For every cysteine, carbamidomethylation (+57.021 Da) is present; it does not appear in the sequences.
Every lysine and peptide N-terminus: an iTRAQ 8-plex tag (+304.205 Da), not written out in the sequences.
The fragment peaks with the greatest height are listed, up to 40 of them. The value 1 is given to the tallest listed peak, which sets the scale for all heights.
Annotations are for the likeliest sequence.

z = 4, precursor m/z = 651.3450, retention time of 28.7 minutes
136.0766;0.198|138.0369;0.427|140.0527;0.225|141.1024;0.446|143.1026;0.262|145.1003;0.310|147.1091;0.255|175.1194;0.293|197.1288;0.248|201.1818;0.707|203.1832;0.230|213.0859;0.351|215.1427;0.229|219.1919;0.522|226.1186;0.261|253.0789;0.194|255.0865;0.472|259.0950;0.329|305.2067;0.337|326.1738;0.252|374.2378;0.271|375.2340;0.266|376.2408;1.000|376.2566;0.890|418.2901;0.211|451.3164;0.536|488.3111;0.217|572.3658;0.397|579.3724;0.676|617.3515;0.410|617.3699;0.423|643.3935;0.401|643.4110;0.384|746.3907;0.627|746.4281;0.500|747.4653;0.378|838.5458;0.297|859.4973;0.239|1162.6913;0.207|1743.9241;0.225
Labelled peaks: {"175.1194": "y1", "375.2340": "y3", "488.3111": "y4", "617.3699": "y5", "746.3907": "y6", "859.4973": "y7", "838.5458": "b2", "1743.9241": "b11", "1162.6913": "b6-18", "305.2067": "intact tag"}
Candidate: TKPSASFTGEEIEELTVR (fairly high)
Modifications: only the fixed ones
Theoretical neutral mass: 2601.4111 Da
Mass error: -23.1 ppm
Bonds covered: 7 of 17
Taxon: Arachis hypogaea
Measured neutral mass: 2601.351 Da

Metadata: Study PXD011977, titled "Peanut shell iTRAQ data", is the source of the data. The sample derives from Arachis hypogaea. The sample: run type: fraction series; material: shell; extract: high-pH reversed-phase peptide fraction; itraq channels: mixed treatment conditions. Proteolytic enzyme: trypsin. MS instrument: TripleTOF 5600.